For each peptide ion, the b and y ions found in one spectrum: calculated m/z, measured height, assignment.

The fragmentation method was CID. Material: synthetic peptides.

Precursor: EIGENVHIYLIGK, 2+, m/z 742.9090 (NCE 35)
m/z 317.218: 182 = y3; m/z 430.302: 182 = y4; m/z 528.814: 91 = y9(2+);
m/z 593.366: 545 = y5; m/z 621.846: 1000 = y11(2+); m/z 642.309: 91 = b6;
m/z 678.388: 364 = y12(2+); m/z 706.450: 273 = y6; m/z 779.368: 91 = b7;
m/z 843.509: 727 = y7; m/z 892.452: 273 = b8; m/z 942.577: 364 = y8;
m/z 1055.516: 91 = b9; m/z 1056.620: 455 = y9; m/z 1168.600: 182 = b10;
m/z 1242.684: 273 = y11; m/z 1281.684: 455 = b11

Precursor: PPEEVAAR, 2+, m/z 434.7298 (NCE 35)
m/z 175.119: 30 = y1; m/z 195.113: 20 = b2; m/z 246.156: 20 = y2;
m/z 317.193: 60 = y3; m/z 324.155: 30 = b3; m/z 386.203: 1000 = y7(2+);
m/z 416.262: 110 = y4; m/z 453.198: 40 = b4; m/z 545.304: 220 = y5;
m/z 552.266: 20 = b5; m/z 623.304: 20 = b6; m/z 674.347: 140 = y6;
m/z 694.341: 40 = b7; m/z 771.400: 320 = y7

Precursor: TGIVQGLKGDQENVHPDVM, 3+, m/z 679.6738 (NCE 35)
m/z 272.160: 100 = b3; m/z 371.229: 60 = b4; m/z 461.206: 90 = y4;
m/z 485.272: 20 = b10(2+); m/z 499.287: 50 = b5; m/z 534.743: 20 = y9(2+);
m/z 549.301: 20 = b11(2+); m/z 556.309: 20 = b6; m/z 592.256: 10 = y10(2+);
m/z 598.265: 60 = y5; m/z 613.822: 20 = b12(2+); m/z 620.767: 60 = y11(2+);
m/z 669.393: 20 = b7; m/z 670.844: 20 = b13(2+); m/z 697.334: 30 = y6;
m/z 720.378: 40 = b14(2+); m/z 741.356: 30 = y13(2+); m/z 769.867: 580 = y14(2+);
m/z 788.908: 170 = b15(2+); m/z 797.488: 20 = b8; m/z 811.377: 60 = y7;
m/z 833.896: 460 = y15(2+); m/z 883.431: 1000 = y16(2+); m/z 894.947: 110 = b17(2+);
m/z 940.419: 130 = y8; m/z 944.482: 530 = b18(2+); m/z 968.483: 40 = y18(2+);
m/z 969.536: 30 = b10; m/z 1068.478: 20 = y9; m/z 1240.526: 10 = y11

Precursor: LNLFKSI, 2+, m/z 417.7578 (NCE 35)
m/z 132.102: 40 = y1; m/z 219.134: 80 = y2; m/z 228.134: 650 = b2;
m/z 304.194: 70 = y5(2+); m/z 341.218: 280 = b3; m/z 347.229: 150 = y3;
m/z 352.211: 20 = b6(2+); m/z 361.216: 50 = y6(2+); m/z 488.287: 60 = b4;
m/z 494.297: 530 = y4; m/z 607.381: 1000 = y5; m/z 616.382: 40 = b5;
m/z 703.414: 60 = b6; m/z 721.424: 170 = y6